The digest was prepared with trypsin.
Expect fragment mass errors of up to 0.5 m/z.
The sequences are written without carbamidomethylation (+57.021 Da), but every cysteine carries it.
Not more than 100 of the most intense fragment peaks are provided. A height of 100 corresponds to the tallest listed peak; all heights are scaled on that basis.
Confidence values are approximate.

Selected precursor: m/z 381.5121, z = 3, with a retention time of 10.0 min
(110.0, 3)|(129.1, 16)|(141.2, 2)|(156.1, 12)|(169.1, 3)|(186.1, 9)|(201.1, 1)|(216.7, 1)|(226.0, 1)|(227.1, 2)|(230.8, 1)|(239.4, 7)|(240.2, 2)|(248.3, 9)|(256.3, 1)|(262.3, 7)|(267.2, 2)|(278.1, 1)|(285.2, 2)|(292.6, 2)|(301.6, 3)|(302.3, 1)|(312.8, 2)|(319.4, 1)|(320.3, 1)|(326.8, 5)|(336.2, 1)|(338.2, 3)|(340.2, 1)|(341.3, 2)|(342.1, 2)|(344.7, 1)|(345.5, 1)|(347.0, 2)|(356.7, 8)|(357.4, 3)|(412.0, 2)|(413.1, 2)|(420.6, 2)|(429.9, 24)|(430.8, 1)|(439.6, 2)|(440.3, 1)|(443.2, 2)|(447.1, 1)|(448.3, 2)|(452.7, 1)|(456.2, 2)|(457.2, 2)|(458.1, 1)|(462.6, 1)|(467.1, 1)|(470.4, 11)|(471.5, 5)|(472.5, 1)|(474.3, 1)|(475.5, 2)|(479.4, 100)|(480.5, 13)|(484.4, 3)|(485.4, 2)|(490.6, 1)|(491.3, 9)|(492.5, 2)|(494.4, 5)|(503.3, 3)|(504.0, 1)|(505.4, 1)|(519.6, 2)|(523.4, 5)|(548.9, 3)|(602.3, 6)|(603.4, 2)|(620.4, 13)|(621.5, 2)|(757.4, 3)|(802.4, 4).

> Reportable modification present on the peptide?
None.

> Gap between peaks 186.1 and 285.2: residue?
With a residue mass of 99.1, valine (V) matches the gap of 99.1.

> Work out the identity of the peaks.
156.1: y1 +H, 491.3: y4 +DGY, 620.4: y5 +E, 757.4: y6 +H, 429.9: y7++ +T, 479.4: y8++ +V, 186.1: b2 +GK, 285.2: b3 +V, 523.4: b5 +TH, 262.3: b5++, 326.8: b6++ +E, 494.4: b9++ +DGY, 602.3: y5-H2O, 470.4: y8-H2O++, 267.2: b3-H2O, 492.5: y4 iso1, 603.4: y5-H2O iso1, 621.5: y5 iso1

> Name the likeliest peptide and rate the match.
GKVTHEDGYH (0.99)

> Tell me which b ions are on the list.
b2, b3, b5, b6 and b9.